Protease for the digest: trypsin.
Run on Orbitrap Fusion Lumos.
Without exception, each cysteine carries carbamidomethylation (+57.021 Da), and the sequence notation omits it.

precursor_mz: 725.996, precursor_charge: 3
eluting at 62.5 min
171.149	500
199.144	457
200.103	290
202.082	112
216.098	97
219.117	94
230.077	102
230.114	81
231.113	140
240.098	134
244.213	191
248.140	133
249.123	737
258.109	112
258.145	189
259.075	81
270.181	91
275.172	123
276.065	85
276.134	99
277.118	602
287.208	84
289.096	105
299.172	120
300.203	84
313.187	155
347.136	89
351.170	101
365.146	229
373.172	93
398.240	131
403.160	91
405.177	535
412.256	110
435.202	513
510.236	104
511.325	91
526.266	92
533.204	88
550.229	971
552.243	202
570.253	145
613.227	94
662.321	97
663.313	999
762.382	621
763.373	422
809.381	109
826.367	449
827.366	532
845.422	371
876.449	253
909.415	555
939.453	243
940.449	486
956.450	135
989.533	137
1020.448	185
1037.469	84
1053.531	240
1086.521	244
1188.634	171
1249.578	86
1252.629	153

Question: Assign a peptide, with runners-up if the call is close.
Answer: FEQFSGLDNTQM(ox)VIDCQK (almost certain, 99%)

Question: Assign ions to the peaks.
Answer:
- internal DN-CO, 202.082
- internal NT, 216.098
- internal DN, 230.077
- internal TQ, 230.114
- internal EQ-H2O, 240.098
- internal QF-CO, 248.140
- a2, 249.123
- internal EQ, 258.109
- y2-NH3, 258.145
- y2, 275.172
- internal DC, 276.065
- internal QF, 276.134
- b2, 277.118
- internal CQ, 289.096
- internal SGLD, 373.172
- b3, 405.177
- y3, 435.202
- y8-H2O^2, 510.236
- y4-NH3, 533.204
- y4, 550.229
- b4, 552.243
- y5, 663.313
- y6, 762.382
- b7, 809.381
- y7-CH4SO, 845.422
- y7, 909.415
- b9-H2O, 1020.448
- y8, 1037.469
Probable second peptide in the scan: VVAQLLTLM(ox)DGM(ox)K [z=2] - b2 199.144, b3 270.181, y3 351.170, b4 398.240, b5 511.325, y7 827.366, y8 940.449, y9 1053.531, y11 1252.629